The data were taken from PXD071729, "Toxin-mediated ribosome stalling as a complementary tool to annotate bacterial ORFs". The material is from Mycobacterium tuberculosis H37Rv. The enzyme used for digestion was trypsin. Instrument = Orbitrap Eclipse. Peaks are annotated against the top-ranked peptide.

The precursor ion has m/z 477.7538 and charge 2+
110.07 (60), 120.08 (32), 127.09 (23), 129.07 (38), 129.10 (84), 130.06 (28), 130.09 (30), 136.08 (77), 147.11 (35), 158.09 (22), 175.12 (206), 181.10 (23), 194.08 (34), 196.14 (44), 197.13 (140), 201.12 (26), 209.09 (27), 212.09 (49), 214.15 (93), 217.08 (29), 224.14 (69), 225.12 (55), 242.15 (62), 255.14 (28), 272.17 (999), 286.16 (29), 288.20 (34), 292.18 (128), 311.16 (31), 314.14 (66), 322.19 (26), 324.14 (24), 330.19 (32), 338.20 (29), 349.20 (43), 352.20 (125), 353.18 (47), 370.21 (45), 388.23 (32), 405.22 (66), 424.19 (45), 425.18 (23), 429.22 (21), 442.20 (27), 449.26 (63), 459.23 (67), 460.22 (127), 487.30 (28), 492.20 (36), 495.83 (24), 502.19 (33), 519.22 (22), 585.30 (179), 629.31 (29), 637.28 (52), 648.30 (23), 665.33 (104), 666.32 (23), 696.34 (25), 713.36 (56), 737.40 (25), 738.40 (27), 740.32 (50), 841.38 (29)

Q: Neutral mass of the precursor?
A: 953.493 Da, found by subtracting 1.00728 from the m/z and multiplying the difference by 2.

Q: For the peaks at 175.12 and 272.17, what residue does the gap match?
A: Gap: 97.05 | Match: proline (P) | Residue mass: 97.05

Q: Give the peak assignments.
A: 175.12 y1 +R; 272.17 y2 +P; 585.30 y5 +PTD; 713.36 y6 +Q; 242.15 b2 +QL; 370.21 b3 +Q; 158.09 y1-17; 255.14 y2-17; 696.34 y6-17; 224.14 b2-18; 225.12 b2-17; 352.20 b3-18; 353.18 b3-17; 449.26 b4-18; 665.33 b6-18; 666.32 b6-17; 214.15 a2; 217.08 int TD; 314.14 int PTD

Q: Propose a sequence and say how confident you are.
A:
1) QLQPTDPR, probability 95%

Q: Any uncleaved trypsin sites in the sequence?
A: No site was missed.

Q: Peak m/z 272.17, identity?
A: The annotation at m/z 272.17 is y2, which stands for the last 2 residues (PR), charge 1+.

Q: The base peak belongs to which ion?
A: At m/z 272.17 the ion is y2, which denotes the last 2 residues (PR), charge 1+.